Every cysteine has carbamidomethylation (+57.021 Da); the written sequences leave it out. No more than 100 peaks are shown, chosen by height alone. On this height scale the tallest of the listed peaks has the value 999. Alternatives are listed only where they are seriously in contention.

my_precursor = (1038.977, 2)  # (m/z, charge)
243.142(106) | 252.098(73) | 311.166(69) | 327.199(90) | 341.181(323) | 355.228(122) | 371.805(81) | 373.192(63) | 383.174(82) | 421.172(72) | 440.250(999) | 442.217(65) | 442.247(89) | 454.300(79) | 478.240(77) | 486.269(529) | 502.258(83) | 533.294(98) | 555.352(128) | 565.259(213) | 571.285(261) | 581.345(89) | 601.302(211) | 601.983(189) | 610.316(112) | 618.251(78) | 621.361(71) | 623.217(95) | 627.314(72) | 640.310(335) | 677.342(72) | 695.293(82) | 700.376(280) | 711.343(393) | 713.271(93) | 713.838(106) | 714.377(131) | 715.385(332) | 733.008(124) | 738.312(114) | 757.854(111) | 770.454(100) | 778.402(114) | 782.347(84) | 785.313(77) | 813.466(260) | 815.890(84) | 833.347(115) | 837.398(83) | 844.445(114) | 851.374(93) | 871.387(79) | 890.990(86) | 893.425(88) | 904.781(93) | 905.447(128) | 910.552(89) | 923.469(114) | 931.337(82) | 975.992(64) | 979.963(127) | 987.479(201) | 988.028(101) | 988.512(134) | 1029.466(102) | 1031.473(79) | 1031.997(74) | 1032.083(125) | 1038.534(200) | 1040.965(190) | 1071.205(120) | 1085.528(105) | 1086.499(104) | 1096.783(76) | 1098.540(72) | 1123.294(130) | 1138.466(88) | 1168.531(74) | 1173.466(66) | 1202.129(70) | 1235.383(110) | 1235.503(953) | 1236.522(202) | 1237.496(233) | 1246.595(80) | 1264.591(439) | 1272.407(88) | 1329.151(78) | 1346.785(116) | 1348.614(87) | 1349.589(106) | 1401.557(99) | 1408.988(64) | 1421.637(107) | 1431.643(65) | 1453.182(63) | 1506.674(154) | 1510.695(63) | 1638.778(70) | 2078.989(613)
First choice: [Acetyl]-AQVVMSALPAEDEESSESR
P(correct): 90%
Chemical formula: C84H137N23O36S
Monoisotopic mass: 2075.9317 Da
Bond coverage: 6 of 18
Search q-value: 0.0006
Protein match: General transcription factor II-I (Gtf2i, Q9ESZ8)
Protein positions: 2-20
Peak assignments: 565.259 is y5 | 1138.466 is y10 | 1235.503 is y11 | 618.251 is y11^2+ | 1506.674 is y14 | 341.181 is b3 | 440.250 is b4 | 571.285 is b5 | 640.310 is b6-H2O | 711.343 is b7-H2O

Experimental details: Material from Mus musculus was analysed. Conditions of this sample: material: sperm from caudal epididymis; time: 8 weeks old; multiplexed genotypes: Tmem232 knockout and wild type. Digestion of the proteins employed trypsin. Measured on timsTOF Pro. These are deconvoluted peaks, so an ion of higher charge, the precursor included, can appear at its 1+ m/z.